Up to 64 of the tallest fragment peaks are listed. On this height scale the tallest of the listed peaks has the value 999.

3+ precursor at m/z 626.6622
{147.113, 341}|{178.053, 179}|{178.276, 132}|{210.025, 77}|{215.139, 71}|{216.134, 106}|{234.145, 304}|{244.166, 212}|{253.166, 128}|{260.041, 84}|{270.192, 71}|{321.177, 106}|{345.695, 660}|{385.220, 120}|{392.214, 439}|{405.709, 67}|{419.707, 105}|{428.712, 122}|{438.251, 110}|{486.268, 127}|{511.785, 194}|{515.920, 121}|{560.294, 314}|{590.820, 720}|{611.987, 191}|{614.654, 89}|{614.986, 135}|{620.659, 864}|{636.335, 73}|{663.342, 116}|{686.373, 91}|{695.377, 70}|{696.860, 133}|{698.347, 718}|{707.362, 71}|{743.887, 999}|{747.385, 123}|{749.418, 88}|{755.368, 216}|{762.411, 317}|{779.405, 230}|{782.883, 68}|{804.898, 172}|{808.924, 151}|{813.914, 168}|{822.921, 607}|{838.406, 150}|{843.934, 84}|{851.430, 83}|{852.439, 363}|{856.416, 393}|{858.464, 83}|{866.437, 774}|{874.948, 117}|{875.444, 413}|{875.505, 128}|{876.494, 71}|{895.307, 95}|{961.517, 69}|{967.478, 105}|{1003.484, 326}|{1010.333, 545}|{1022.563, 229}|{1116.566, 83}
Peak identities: 147.11 y_1 +K; 234.15 y_2 +S; 321.18 y_3 +S; 392.21 y_4 +A; 663.34 y_6 +RD; 762.41 y_7 +V; 438.25 y_8^2 +L; 1022.56 y_9 +F; 511.79 y_9^2; 590.82 y_11^2 +GT; 696.86 y_13^2 +PD; 747.39 y_14^2 +T; 804.90 y_15^2 +D; 270.19 b_2 +LR; 385.22 b_3 +D; 486.27 b_4 +T; 698.35 b_6 +PD; 755.37 b_7 +G; 856.42 b_8 +T; 428.71 b_8^2; 1003.48 b_9 +F; 1116.57 b_10 +L; 686.37 b_12^2 +VR; 743.89 b_13^2 +D; 779.41 b_14^2 +A; 822.92 b_15^2 +S; 866.44 b_16^2 +S; 216.13 y_2-18; 858.46 y_8-17; 253.17 b_2-17; 838.41 b_8-18; 419.71 b_8-18^2; 813.91 b_15-18^2; 620.66 precursor-18^3
Top hit: LRDTPDGTFLVRDASSK, 0.99
Modified residues: none; Monoisotopic mass: 1876.9643 Da; Precursor mass error: +0.3 ppm; Cleavages seen: 14 of 16; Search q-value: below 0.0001; Neutral mass: 1876.965 Da

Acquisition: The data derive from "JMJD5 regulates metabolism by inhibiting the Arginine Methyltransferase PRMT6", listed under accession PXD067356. The study's record names Homo sapiens and Mus musculus. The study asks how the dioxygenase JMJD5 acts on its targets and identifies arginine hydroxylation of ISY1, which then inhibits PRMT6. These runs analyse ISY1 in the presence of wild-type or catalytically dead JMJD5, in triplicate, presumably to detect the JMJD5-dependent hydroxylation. Protease for the digest: trypsin. Data were collected with HCD fragmentation on Orbitrap Fusion Lumos.